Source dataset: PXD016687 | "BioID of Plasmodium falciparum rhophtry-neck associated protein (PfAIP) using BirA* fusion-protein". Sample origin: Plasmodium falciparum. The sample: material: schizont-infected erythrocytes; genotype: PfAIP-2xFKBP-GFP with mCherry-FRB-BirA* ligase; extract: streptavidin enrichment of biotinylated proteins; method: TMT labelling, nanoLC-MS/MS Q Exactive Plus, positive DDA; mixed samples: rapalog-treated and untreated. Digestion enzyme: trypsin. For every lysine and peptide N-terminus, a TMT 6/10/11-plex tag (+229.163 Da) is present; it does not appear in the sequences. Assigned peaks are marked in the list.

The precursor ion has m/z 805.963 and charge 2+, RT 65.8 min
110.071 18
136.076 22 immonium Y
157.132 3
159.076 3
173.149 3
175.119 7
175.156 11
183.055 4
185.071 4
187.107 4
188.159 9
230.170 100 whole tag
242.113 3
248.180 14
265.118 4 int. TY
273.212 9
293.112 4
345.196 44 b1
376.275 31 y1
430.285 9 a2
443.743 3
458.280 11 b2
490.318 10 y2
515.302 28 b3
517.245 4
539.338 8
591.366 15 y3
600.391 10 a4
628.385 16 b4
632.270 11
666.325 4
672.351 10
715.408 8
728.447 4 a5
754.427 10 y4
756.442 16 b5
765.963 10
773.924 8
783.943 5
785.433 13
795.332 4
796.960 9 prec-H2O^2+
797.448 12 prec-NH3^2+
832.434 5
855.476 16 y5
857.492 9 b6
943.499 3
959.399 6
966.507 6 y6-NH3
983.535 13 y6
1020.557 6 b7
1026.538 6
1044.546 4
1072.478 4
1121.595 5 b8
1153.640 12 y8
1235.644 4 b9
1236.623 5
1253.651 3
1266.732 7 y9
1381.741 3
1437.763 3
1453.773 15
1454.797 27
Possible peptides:
* DLGIQTYTNK, probability 99%
Monoisotopic mass: 1609.9081 Da; Matched intensity: 61%; Cleavages seen: 9 of 9; Species: Plasmodium falciparum; Observed mass: 1609.911 Da; Residues the ladder does not order: none